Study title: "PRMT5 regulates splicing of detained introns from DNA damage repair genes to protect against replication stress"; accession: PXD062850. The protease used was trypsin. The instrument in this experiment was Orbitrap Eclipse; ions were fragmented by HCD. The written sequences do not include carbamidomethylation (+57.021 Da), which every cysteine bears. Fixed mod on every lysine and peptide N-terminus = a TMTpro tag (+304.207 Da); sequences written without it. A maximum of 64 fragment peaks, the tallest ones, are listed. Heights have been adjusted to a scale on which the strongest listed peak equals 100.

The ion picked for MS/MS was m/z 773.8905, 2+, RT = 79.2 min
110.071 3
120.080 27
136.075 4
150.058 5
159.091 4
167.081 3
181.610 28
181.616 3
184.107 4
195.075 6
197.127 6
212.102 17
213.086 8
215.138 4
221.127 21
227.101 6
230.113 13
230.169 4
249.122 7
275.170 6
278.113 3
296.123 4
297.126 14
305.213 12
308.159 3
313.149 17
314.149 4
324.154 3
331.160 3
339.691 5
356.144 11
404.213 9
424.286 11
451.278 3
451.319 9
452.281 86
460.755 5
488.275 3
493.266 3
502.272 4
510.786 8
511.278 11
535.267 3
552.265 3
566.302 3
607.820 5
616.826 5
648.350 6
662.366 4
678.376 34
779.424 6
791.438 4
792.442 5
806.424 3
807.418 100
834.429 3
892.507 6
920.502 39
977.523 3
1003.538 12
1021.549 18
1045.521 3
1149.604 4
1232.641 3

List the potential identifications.
FPEELTQTFM
Match confidence: firm

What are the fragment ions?
150.058: y1; 297.126: y2; 452.281: b1; 678.376: b3; 807.418: b4; 920.502: b5; 1021.549: b6; 1149.604: b7; 1003.538: b6-H2O; 1232.641: b8-H2O; 424.286: a1; 779.424: a4; 892.507: a5; 197.127: internal LT-H2O; 212.102: internal TQ-H2O; 215.138: internal LT; 221.127: internal TF-CO; 227.101: internal PE; 230.113: internal TQ; 249.122: internal TF; 313.149: internal TQT-H2O; 331.160: internal TQT; 356.144: internal PEE; 120.080: immonium F; 305.213: cleaved tag

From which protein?
Elongation factor 1-gamma (EEF1G, P26641), residues 328 to 337.

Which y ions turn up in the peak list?
y1 and y2.